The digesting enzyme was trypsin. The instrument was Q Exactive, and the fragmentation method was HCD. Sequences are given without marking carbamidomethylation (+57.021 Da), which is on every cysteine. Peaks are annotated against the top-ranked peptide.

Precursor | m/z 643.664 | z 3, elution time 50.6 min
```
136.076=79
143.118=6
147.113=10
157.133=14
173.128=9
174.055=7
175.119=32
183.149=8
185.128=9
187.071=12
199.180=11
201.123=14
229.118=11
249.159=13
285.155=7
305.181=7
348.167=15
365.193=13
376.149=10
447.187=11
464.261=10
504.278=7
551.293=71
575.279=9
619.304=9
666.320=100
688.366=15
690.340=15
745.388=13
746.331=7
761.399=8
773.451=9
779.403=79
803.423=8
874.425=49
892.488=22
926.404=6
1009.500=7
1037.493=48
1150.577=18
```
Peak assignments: 175.119 y1 +R, 365.193 y2 +W(+3.99), 464.261 y3 +V, 551.293 y4 +S, 666.320 y5 +D, 779.403 y6 +L, 892.488 y7 +L, 575.279 b5, 688.366 b6 +L, 745.388 b7 +G, 874.425 b8 +E, 1037.493 b9 +Y, 1150.577 b10 +L, 348.167 y2-NH3, 761.399 y6-H2O, 1009.500 a9, 157.133 internal AL-CO, 185.128 internal AL, 187.071 internal DA, 201.123 internal LD-CO, 229.118 internal LD, 376.149 internal PYD, 447.187 internal PYDA, 136.076 immonium Y
Rank 1: KPYDALGEYLLDSVW(+3.99)R
Posterior probability: 90%
PTMs: oxidation to kynurenine on W15 | Calculated mass: 1927.9680 Da | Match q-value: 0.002 | Organism: Coprothermobacter proteolyticus | Measured neutral mass: 1927.970 Da